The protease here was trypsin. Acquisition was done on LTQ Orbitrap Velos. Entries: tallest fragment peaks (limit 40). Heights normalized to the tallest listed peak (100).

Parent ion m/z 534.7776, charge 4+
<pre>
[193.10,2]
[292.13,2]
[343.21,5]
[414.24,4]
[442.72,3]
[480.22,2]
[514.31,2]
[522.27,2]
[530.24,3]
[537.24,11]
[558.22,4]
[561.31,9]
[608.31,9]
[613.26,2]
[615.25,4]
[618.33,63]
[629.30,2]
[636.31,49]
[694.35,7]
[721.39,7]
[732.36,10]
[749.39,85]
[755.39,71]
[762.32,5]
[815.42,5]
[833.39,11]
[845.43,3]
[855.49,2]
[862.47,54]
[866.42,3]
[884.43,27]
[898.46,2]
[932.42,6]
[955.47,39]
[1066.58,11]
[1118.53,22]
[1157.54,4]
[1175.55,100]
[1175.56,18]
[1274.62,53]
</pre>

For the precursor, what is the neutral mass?
Subtract 1.00728 from the m/z and multiply the result by 4: 2135.081 Da.

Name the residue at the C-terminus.
That is arginine (R).

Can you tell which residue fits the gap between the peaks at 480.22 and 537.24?
Taking the difference yields 57.02, in agreement with glycine (G), residue mass 57.02.

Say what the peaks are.
343.21 y3, 414.24 y4, 561.31 y5, 618.33 y6, 755.39 y7, 884.43 y8, 442.72 y8++, 955.47 y9, 1118.53 y10, 1175.56 y11, 1274.62 y12, 694.35 y13++, 480.22 b4, 537.24 b5, 636.31 b6, 749.39 b7, 862.47 b8, 866.42 y8-H2O, 1157.54 y11-H2O, 629.30 y12-NH3++, 732.36 b7-NH3, 608.31 a6, 721.39 a7, 292.13 internal GYA

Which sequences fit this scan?
NLDHGVLLVGYAEHGFAPAR
Chance of being right: 99%

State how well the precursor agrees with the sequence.
With a calculated m/z of 534.7801, the error comes to -4.6 ppm.

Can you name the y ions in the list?
y3, y4, y5, y6, y7, y8, y9, y10, y11, y12 and y13.

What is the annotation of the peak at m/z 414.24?
The peak at m/z 414.24 is assigned to y4, which represents the last 4 residues (APAR), charge 1+.